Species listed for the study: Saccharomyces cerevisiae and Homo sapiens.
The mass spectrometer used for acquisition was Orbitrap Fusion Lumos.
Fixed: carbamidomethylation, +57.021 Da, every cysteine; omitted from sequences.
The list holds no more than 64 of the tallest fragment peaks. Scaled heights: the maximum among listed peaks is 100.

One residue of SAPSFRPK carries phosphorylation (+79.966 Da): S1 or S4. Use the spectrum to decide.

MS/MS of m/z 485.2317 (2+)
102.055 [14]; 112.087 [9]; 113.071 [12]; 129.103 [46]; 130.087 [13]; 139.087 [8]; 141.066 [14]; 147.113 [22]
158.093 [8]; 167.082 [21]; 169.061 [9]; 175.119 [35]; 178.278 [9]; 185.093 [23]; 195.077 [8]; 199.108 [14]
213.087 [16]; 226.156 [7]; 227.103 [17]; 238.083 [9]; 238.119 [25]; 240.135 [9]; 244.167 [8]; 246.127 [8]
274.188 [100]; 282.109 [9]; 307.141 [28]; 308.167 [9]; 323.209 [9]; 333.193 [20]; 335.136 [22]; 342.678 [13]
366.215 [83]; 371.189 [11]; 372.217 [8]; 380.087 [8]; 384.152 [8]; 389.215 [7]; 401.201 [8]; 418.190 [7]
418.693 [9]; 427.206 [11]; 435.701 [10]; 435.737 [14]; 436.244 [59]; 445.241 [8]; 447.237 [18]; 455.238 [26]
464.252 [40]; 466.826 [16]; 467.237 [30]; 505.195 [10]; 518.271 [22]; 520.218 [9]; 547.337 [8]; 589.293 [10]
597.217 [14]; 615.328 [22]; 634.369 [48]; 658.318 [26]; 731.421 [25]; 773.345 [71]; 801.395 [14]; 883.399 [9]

Compatible with y6^2 at 366.215, y5 at 634.369 and y6 at 731.421: S1. Not compatible: S4. With the modification at S1, the peptide reads S(ph)APSFRPK.

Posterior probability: 99%
Peak labels: 112.087 immonium R-NH3 | 129.103 y1-H2O | 130.087 y1-NH3 | 141.066 b2-H3PO4 | 147.113 y1 | 226.156 y2-H2O | 238.119 b3-H3PO4 | 244.167 y2 | 366.215 y6^2 | 436.244 precursor-H3PO4^2 | 547.337 y4 | 634.369 y5 | 731.421 y6